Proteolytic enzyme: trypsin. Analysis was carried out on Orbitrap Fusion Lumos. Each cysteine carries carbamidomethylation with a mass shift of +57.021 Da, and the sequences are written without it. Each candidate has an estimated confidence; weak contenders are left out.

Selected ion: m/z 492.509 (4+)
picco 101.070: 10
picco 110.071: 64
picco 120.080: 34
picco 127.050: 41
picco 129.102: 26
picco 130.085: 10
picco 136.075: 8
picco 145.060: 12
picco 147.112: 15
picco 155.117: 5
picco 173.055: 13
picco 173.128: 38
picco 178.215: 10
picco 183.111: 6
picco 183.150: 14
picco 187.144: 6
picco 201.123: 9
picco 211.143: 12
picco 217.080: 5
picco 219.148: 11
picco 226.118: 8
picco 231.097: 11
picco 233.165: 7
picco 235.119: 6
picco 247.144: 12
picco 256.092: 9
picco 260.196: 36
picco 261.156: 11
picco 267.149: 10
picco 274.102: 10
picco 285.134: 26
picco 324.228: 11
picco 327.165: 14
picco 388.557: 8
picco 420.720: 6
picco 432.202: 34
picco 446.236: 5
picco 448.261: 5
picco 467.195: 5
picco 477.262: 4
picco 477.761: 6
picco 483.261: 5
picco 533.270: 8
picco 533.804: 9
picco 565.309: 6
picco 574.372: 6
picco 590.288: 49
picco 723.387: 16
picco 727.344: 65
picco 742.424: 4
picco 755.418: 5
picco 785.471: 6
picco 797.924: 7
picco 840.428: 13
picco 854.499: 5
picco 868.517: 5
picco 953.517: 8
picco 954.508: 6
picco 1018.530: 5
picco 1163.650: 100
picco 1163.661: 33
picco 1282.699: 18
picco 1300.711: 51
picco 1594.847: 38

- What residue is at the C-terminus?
  Lysine [K].

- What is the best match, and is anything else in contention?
  GDTVFFHPLLIHGSGQNK (confidence 0.99)

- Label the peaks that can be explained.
  1163.65 -> y11, 727.34 -> y7, 110.07 -> Imm-H, 1300.71 -> y12, 590.29 -> y6, 173.13 -> int(TV-CO), 1594.85 -> y14, 432.20 -> int(FFH), 120.08 -> Imm-F, 285.13 -> int(FH), 129.10 -> y1-H2O, 1282.70 -> y12-H2O, 147.11 -> y1, 183.15 -> int(PL-CO), 840.43 -> y8, 173.06 -> b2, 211.14 -> int(PL), 247.14 -> int(VF), 145.06 -> a2, 324.23 -> int(PLL), 261.16 -> y2, 219.15 -> int(VF-CO), 101.07 -> Imm-Q, 274.10 -> b3, 130.09 -> y1-NH3, 256.09 -> b3-H2O, 533.80 -> y10^2, 201.12 -> int(TV), 388.56 -> y11^3, 533.27 -> y5, 953.52 -> y9, 797.92 -> y14^2, 420.72 -> y8^2, 574.37 -> int(PLLIH), 565.31 -> y15^3, 235.12 -> int(HP), 183.11 -> int(TV-H2O), 446.24 -> y4, 483.26 -> y13^3, 217.08 -> int(DT), 477.26 -> y9^2

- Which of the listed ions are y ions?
  y1, y2, y4, y5, y6, y7, y8, y9, y10, y11, y12, y13, y14 and y15.